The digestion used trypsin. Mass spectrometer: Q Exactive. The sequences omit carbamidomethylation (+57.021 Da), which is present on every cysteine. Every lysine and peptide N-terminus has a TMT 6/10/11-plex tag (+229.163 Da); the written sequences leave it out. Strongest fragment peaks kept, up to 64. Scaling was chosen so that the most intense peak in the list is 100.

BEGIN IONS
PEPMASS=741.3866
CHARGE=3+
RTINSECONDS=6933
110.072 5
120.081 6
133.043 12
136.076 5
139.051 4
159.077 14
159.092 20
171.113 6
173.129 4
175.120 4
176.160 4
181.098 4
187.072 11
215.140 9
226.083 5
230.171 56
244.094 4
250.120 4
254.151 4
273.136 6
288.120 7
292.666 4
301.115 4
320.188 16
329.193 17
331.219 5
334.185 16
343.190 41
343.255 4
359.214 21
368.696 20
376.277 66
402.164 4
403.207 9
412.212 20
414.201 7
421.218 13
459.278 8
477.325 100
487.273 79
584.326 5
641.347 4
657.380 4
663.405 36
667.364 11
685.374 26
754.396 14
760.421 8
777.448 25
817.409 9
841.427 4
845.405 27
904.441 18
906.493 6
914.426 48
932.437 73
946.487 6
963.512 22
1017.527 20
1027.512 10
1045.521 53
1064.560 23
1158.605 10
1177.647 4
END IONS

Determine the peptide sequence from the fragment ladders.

The 3+ precursor at m/z 741.3866 corresponds to a neutral mass of 2221.138 Da.

Beginning at water plus a proton (19.018), read the y ions from the C-terminus:
y1 376.277: +357.259 = K(+229.16)
y2 477.325: +101.048 = T
y3 663.405: +186.080 = W
y4 777.448: +114.043 = N
y5 906.493: +129.045 = E
y6 963.512: +57.019 = G
y7 1064.560: +101.048 = T
y8 1177.647: +113.087 = L/I
Remainder from the last y ion to MH+: 1044.50 = a gap, not read here

b ladder as read from the N-terminus, with a proton (1.007) as the base:
b1 359.214: +358.207 = E with the terminal +229.16
b2 487.273: +128.059 = Q
b3 584.326: +97.053 = P
b4 685.374: +101.048 = T
b5 845.405: +160.031 = C(+57.02)
b6 932.437: +87.032 = S
b7 1045.521: +113.084 = L/I
b8 1158.605: +113.084 = L/I

The match is EQPTCSLITGENWTK (calculated mass 2221.145 Da). The masses do not tell L from I, so that choice is not read from the ladders.

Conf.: very high
Peak identities: imm. C(cam) (133.043) | int. TG (159.077) | imm. W (159.092) | int. GE (187.072) | int. IT (215.140) | int. EN-H2O (226.083) | tag ion (230.171) | int. EN (244.094) | int. TGE (288.120) | int. GEN (301.115) | a1 (331.219) | b1 (359.214) | y1 (376.277) | int. TGEN (402.164) | a2 (459.278) | y2 (477.325) | b2 (487.273) | b3 (584.326) | a4 (657.380) | y3 (663.405) | b4-H2O (667.364) | b4 (685.374) | y4-NH3 (760.421) | y4 (777.448) | a5 (817.409) | b5 (845.405) | a6 (904.441) | y5 (906.493) | b6-H2O (914.426) | b6 (932.437) | y6-NH3 (946.487) | y6 (963.512) | a7 (1017.527) | b7-H2O (1027.512) | b7 (1045.521) | y7 (1064.560) | b8 (1158.605) | y8 (1177.647)